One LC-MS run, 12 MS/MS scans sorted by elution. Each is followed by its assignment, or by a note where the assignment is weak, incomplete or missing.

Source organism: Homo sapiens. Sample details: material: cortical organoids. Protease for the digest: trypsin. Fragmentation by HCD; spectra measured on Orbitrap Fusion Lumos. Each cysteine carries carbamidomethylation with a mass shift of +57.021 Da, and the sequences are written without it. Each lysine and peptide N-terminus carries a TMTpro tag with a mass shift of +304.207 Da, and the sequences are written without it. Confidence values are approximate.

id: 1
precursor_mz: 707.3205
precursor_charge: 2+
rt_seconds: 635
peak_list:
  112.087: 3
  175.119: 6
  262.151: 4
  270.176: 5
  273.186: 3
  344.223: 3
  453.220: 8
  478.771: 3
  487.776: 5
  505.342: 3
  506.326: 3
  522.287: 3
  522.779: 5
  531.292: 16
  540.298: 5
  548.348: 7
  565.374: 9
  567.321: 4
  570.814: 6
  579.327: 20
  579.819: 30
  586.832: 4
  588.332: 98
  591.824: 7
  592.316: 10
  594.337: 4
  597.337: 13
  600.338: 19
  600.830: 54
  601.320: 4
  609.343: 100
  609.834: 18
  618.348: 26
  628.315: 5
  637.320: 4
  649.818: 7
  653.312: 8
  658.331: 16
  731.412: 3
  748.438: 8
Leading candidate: SRS[Phospho]NS[Phospho]RSR, probability 45%; alternatively S[Phospho]RSNS[Phospho]RSR, probability 20%; alternatively SRS[Phospho]NSRS[Phospho]R, probability 15%; alternatively S[Phospho]RSNSRS[Phospho]R, probability 5%
The peaks do not settle the modification site.
Protein's organism: Homo sapiens
Assigned peaks (first sequence): {"112.087": "immonium R-17", "175.119": "y1", "262.151": "y2", "548.348": "b2", "601.320": "y5-98", "658.331": "precursor-98^2", "731.412": "b4-98"}

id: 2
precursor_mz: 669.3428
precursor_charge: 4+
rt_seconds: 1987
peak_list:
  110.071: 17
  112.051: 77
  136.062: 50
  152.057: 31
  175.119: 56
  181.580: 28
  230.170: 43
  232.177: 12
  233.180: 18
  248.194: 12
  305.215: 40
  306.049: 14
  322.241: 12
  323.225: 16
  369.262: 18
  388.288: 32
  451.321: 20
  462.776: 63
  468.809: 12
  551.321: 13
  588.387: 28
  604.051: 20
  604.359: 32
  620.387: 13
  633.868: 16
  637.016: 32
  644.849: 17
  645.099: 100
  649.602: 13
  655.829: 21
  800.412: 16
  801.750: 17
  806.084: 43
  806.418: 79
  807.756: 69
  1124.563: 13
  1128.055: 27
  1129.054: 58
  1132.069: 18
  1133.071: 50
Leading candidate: KAQTNDS[Phospho]DSDTESKR, probability 45%; alternatively KAQTNDSDS[Phospho]DTESKR, probability 40%
The peaks do not settle the modification site.
Protein's organism: Homo sapiens
Assigned peaks (first sequence): {"175.119": "y1", "305.215": "intact tag", "369.262": "b1^2", "462.776": "y5^2", "468.809": "b3^2", "633.868": "b6^2", "644.849": "precursor-98^4", "655.829": "y9-98^2"}

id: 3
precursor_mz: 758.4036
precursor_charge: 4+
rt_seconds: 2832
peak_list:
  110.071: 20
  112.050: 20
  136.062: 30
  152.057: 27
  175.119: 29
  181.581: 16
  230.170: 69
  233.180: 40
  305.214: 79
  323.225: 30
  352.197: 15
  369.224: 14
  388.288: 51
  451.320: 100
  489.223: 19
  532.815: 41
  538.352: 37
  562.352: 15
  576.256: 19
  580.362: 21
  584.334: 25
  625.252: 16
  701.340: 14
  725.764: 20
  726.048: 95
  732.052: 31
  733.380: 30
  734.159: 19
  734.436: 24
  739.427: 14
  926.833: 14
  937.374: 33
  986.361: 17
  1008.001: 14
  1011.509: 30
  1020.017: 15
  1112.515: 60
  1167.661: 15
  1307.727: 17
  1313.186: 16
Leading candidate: NKNSDGGS[Phospho]DPETQKEK, probability 90%
Calculated monoisotopic mass: 3029.5813 Da | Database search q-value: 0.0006 | Protein's organism: Homo sapiens
Assigned peaks: {"305.214": "intact tag", "451.320": "y1", "562.352": "y2-18", "580.362": "y2", "584.334": "b5^2", "733.380": "b9-98^2", "734.436": "y7^2", "1167.661": "b5"}

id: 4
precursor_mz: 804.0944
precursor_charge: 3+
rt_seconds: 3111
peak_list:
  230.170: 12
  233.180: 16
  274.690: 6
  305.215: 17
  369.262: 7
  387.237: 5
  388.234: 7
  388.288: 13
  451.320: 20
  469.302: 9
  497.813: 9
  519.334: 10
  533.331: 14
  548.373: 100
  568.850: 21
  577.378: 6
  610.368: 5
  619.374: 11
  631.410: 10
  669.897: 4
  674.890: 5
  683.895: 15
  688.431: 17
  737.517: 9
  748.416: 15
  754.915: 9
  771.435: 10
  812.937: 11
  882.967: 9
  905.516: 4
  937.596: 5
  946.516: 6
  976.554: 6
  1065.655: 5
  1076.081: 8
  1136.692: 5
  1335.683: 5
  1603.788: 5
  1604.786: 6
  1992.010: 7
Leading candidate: KAEGAATEEEGT[Phospho]PK, probability 99%
Calculated monoisotopic mass: 2409.2610 Da | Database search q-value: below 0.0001 | Protein's organism: Homo sapiens
Assigned peaks: {"274.690": "y2^2", "305.215": "intact tag", "369.262": "b1^2", "451.320": "y1", "469.302": "b3^2", "497.813": "b4^2", "533.331": "b5^2", "548.373": "y2", "568.850": "b6^2", "610.368": "b7-18^2", "619.374": "b7^2", "631.410": "y3-98", "674.890": "b8-18^2", "683.895": "b8^2", "688.431": "y4-98", "737.517": "b1", "748.416": "b9^2", "771.435": "precursor-98^3", "812.937": "b10^2", "882.967": "b12-98^2", "937.596": "b3", "946.516": "y6-98", "1065.655": "b5", "1136.692": "b6"}

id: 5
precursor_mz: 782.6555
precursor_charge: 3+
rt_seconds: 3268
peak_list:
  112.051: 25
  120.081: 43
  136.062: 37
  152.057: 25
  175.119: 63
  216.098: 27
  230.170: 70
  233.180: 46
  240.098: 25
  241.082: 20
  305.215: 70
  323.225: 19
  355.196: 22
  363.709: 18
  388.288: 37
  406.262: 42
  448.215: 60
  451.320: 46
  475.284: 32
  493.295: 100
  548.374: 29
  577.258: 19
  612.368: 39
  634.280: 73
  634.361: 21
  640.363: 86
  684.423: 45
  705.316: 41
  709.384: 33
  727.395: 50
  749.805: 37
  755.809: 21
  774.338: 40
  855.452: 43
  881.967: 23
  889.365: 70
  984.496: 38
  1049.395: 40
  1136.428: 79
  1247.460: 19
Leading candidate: TSFSQEQSCDS[Phospho]AGEGSER, probability 99%
Calculated monoisotopic mass: 2344.9440 Da | Protein's organism: Homo sapiens
Assigned peaks: {"120.081": "immonium F", "175.119": "y1", "216.098": "y4-17^2", "305.215": "intact tag", "406.262": "b1", "448.215": "y4", "475.284": "b2-18", "493.295": "b2", "577.258": "y5", "612.368": "a3", "634.280": "y6", "640.363": "b3", "705.316": "y7", "709.384": "b4-18", "727.395": "b4", "774.338": "y8-98", "855.452": "b5", "889.365": "y9-98", "984.496": "b6", "1049.395": "y10-98", "1136.428": "y11-98"}

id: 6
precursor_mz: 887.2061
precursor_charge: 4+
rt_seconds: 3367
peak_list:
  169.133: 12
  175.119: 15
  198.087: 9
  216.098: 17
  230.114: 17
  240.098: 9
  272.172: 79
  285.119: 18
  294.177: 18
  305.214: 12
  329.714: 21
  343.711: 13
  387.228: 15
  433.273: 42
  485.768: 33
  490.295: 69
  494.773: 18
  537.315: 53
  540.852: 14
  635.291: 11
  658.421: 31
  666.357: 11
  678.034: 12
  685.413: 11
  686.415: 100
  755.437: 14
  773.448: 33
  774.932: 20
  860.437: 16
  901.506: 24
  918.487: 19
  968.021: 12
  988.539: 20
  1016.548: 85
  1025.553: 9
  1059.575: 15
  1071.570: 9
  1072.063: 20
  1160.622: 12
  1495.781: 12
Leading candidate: QGPVSQSATQQPVTADKQQGHEPVS[Phospho]PR, probability 99%
Calculated monoisotopic mass: 3544.7921 Da | Protein's organism: Homo sapiens
Assigned peaks: {"175.119": "y1", "198.087": "int. SQ-18", "216.098": "int. SQ", "230.114": "int. TQ", "272.172": "y2", "305.214": "intact tag", "433.273": "b1", "490.295": "b2", "537.315": "y5-98", "635.291": "y5", "658.421": "a4", "666.357": "y6-98", "686.415": "b4", "755.437": "b5-18", "773.448": "b5", "774.932": "y11-98^2", "860.437": "y8-98", "901.506": "b6", "918.487": "y14-98^2", "968.021": "y15-98^2", "988.539": "b7", "1016.548": "y16-98^2", "1059.575": "b8", "1160.622": "b9", "1495.781": "b12-18"}

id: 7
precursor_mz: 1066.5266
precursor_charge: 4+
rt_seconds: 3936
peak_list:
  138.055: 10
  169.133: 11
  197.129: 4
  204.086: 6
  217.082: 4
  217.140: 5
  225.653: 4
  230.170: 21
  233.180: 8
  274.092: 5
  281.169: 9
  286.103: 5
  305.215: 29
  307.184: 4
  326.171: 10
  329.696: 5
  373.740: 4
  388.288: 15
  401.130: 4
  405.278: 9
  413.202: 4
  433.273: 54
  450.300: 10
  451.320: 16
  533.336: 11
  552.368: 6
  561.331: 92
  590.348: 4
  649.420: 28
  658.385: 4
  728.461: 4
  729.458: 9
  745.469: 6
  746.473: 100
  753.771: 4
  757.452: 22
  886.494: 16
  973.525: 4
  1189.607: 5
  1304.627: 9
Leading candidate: QQPVESSEDSS[Phospho]DESDSSSEEEKKPPTK, probability 20%; alternatively QQPVESSEDSSDES[Phospho]DSSSEEEKKPPTK, probability 15%; alternatively QQPVESSEDSSDESDS[Phospho]SSEEEKKPPTK, probability 15%; alternatively QQPVESSEDS[Phospho]SDESDSSSEEEKKPPTK, probability 15%
The peaks do not settle the modification site.
Assigned peaks (first sequence): {"169.133": "int. PV-28", "197.129": "int. PV", "217.082": "int. ES", "305.215": "intact tag", "326.171": "int. PVE", "373.740": "y4^2", "405.278": "a1", "413.202": "int. PVES", "433.273": "b1", "451.320": "y1", "533.336": "a2", "552.368": "y2", "561.331": "b2", "649.420": "y3", "658.385": "b3", "728.461": "y4-18", "729.458": "a4", "746.473": "y4", "753.771": "y12^3", "757.452": "b4", "886.494": "b5", "973.525": "b6", "1189.607": "b8", "1304.627": "b9"}

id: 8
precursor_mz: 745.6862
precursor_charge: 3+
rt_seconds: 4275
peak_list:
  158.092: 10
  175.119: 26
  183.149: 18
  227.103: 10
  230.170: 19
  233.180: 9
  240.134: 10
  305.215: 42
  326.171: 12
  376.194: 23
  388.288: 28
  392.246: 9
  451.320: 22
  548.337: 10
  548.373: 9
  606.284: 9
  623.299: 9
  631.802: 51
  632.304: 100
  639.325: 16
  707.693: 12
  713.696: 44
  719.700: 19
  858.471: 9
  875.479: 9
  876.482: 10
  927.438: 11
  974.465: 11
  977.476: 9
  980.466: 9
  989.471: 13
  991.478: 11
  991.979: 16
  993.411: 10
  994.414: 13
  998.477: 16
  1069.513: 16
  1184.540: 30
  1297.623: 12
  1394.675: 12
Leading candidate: SS[Phospho]SLVDIREEETEGGSR, probability 50%; alternatively SSS[Phospho]LVDIREEETEGGSR, probability 35%
The peaks do not settle the modification site.
Protein's organism: Homo sapiens
Assigned peaks (first sequence): {"158.092": "y1-17", "175.119": "y1", "305.215": "intact tag", "376.194": "y4", "392.246": "b1", "606.284": "y6", "631.802": "y11^2", "875.479": "b6-98", "876.482": "b6-98 isotope", "993.411": "y9"}

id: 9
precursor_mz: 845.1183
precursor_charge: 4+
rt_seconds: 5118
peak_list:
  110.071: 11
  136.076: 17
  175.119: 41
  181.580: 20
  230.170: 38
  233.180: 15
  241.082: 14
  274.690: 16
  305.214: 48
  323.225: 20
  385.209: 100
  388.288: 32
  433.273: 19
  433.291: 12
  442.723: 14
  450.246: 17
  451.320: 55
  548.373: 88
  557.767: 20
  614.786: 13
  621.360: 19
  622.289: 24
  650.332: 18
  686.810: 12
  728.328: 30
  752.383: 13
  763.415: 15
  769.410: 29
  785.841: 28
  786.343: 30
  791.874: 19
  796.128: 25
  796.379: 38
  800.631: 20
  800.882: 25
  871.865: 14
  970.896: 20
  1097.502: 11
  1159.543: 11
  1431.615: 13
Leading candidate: QKFNDS[Phospho]EGDDT[Phospho]EETEDYRQFR, probability 99%
Calculated monoisotopic mass: 3376.4419 Da | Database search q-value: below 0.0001 | Protein's organism: Homo sapiens
Assigned peaks: {"136.076": "immonium Y", "175.119": "y1", "305.214": "intact tag", "385.209": "y5^2", "433.273": "b1", "433.291": "b2^2", "442.723": "y6^2", "450.246": "y3", "557.767": "y8^2", "621.360": "b5^2", "622.289": "y9^2", "686.810": "y10^2", "728.328": "y11-98^2", "752.383": "y5-17", "769.410": "y5", "785.841": "y12-98^2", "786.343": "y12-98^2 isotope", "871.865": "y14-98^2", "1097.502": "y8-17"}

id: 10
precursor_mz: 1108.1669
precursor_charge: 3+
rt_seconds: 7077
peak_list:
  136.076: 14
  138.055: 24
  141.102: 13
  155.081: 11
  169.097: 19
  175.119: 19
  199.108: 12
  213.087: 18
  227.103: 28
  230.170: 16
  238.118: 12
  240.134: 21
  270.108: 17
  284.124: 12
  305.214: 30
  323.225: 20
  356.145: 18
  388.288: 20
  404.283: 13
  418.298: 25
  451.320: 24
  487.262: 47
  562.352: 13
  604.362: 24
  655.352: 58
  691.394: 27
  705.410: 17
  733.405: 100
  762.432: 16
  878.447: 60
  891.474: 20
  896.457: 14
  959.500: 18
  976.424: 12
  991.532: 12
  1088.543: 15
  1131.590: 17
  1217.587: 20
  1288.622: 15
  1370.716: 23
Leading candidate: LGEEPEEEAQGPDAPAAAS[Phospho]LPGS[Phospho]PAPSQR, probability 90%
Calculated monoisotopic mass: 3321.4764 Da | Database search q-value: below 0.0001 | Protein's organism: Homo sapiens
Assigned peaks: {"141.102": "int. AP-28", "155.081": "int. GP", "169.097": "int. AP", "175.119": "y1", "199.108": "int. EP-28", "213.087": "int. PD", "227.103": "int. EP", "240.134": "int. APA", "270.108": "int. GPD", "284.124": "int. PDA", "305.214": "intact tag", "356.145": "int. EEP", "418.298": "b1", "487.262": "y4", "604.362": "b3", "655.352": "y6", "705.410": "a4", "733.405": "b4", "878.447": "y9-98", "959.500": "b6", "976.424": "y9", "991.532": "y10-98", "1088.543": "b7", "1217.587": "b8", "1288.622": "b9"}

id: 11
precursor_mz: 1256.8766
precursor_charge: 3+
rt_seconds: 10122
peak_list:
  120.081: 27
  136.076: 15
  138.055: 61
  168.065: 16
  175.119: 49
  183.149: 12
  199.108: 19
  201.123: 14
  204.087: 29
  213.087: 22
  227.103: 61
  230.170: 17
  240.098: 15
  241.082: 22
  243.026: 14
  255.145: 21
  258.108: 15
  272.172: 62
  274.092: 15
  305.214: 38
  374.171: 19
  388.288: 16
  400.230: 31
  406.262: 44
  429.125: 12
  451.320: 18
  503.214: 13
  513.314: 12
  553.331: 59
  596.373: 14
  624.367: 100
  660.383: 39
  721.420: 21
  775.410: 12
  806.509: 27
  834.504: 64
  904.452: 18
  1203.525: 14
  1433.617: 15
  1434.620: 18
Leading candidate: TFAPLPEFEQEEDDGEVTEDS[Phospho]DEDFIQPR, probability 95%
Calculated monoisotopic mass: 3767.6212 Da | Protein's organism: Homo sapiens
Assigned peaks: {"120.081": "immonium F", "175.119": "y1", "199.108": "int. PE-28", "201.123": "int. VT", "227.103": "int. PE", "240.098": "int. EQ-18", "255.145": "y2-17", "258.108": "int. EQ", "272.172": "y2", "305.214": "intact tag", "374.171": "int. PEF", "400.230": "y3", "406.262": "b1", "503.214": "int. PEFE", "513.314": "y4", "553.331": "b2", "596.373": "a3", "624.367": "b3", "660.383": "y5", "721.420": "b4", "775.410": "y6", "806.509": "a5", "834.504": "b5", "904.452": "y7", "1203.525": "y10-98", "1433.617": "y12-98", "1434.620": "y12-98 isotope"}

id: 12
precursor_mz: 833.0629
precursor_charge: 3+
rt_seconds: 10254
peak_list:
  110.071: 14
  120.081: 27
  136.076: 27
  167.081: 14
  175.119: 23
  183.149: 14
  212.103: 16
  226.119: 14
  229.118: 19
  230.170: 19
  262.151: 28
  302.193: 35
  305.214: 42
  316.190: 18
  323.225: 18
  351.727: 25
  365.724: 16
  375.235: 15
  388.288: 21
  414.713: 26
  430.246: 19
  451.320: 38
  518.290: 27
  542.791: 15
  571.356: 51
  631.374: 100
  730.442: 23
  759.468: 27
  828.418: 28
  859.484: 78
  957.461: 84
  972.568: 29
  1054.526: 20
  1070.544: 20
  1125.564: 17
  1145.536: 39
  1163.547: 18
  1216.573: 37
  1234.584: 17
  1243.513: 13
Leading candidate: SGS[Phospho]IVELIAGGGSSCS[Phospho]PVLSR, probability 40%; alternatively S[Phospho]GSIVELIAGGGSSCS[Phospho]PVLSR, probability 30%; alternatively SGS[Phospho]IVELIAGGGSS[Phospho]CSPVLSR, probability 10%; alternatively SGS[Phospho]IVELIAGGGS[Phospho]SCSPVLSR, probability 5%
The peaks do not settle the modification site.
Protein's organism: Homo sapiens
Assigned peaks (first sequence): {"175.119": "y1", "229.118": "int. VE", "262.151": "y2", "305.214": "intact tag", "375.235": "y3", "518.290": "b3-98", "571.356": "y5", "631.374": "b4-98", "730.442": "b5-98", "828.418": "b5", "859.484": "b6-98", "957.461": "b6", "972.568": "b7-98", "1070.544": "b7", "1145.536": "y12-98", "1216.573": "y13-98", "1243.513": "y12"}